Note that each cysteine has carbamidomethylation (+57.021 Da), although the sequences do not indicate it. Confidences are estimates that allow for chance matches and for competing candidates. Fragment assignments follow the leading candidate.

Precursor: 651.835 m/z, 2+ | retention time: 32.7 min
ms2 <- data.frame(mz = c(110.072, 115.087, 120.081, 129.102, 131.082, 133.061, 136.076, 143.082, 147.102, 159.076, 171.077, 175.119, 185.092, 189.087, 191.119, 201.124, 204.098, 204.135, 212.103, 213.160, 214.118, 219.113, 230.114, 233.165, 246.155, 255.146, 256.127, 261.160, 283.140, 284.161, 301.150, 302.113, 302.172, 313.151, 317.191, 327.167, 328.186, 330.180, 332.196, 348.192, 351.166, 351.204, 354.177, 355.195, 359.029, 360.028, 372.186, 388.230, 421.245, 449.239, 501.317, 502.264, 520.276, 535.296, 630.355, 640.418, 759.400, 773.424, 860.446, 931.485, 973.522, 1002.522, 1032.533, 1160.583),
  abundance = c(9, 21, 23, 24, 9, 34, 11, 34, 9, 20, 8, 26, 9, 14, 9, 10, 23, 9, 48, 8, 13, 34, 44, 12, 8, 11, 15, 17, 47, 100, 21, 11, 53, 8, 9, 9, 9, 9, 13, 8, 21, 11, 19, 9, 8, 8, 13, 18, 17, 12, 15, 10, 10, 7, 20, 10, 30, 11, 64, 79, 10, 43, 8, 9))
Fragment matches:
- 175.119: y1
- 246.155: y2
- 317.191: y3
- 388.230: y4
- 501.317: y5
- 630.355: y6
- 759.400: y7
- 860.446: y8
- 931.485: y9
- 1002.522: y10
- 1160.583: y12
- 143.082: b2
- 230.114: b3
- 301.150: b4
- 372.186: b5
- 212.103: b3-H2O
- 283.140: b4-H2O
- 354.177: b5-H2O
- 115.087: a2
- 131.082: int(AS-CO)
- 159.076: int(AS)
- 214.118: int(AAA)
Best candidate: AASAAATEELAAAR
Estimated confidence: 99%
PTMs: none
Theoretical neutral mass: 1301.6575 Da
Matched intensity: 48%
Bond coverage: 12 of 13
From protein: Uncharacterized protein (CHLRE_18g749797v5, A0A2K3CNK3)
Location: 696-709
Precursor neutral mass: 1301.655 Da
Residues whose order the peaks leave open: none

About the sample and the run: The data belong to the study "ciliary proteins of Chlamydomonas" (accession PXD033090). Source organism: Chlamydomonas reinhardtii. The sample was digested using trypsin. These are HCD spectra acquired on Q Exactive HF.